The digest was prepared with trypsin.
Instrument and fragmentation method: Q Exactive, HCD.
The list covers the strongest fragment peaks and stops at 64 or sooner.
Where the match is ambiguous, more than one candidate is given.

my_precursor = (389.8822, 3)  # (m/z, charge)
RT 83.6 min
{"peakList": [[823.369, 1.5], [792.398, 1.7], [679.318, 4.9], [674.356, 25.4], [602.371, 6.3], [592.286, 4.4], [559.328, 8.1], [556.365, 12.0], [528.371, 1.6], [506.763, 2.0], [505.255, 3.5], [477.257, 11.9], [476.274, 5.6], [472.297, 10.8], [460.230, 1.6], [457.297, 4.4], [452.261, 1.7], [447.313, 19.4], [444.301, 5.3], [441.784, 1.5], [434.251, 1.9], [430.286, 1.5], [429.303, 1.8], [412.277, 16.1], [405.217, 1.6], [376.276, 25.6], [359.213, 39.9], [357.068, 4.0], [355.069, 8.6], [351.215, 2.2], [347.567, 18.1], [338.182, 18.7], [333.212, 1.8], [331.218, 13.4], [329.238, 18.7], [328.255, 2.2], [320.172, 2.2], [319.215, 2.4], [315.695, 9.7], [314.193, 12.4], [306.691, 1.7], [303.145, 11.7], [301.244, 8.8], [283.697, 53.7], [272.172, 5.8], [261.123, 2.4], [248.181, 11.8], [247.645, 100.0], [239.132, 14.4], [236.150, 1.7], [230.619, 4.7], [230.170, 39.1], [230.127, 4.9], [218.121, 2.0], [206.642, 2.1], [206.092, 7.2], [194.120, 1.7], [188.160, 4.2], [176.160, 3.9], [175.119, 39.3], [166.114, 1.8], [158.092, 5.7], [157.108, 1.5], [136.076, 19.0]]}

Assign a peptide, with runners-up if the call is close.
(tmt)-ELSDRYR (confidence 99%)

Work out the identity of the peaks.
ion	m/z
imm Y	136.076
y1-H2O	157.108
y1-NH3	158.092
y1	175.119
tag ion	230.170
y3-NH3 2+	239.132
y3 2+	247.645
y2-H2O	320.172
a1	331.218
y2	338.182
b1	359.213
y6 2+	405.217
a2	444.301
b2	472.297
y3-H2O	476.274
y3-NH3	477.257
b3	559.328
y4-NH3	592.286
b4	674.356
y5-NH3	679.318
y6-NH3	792.398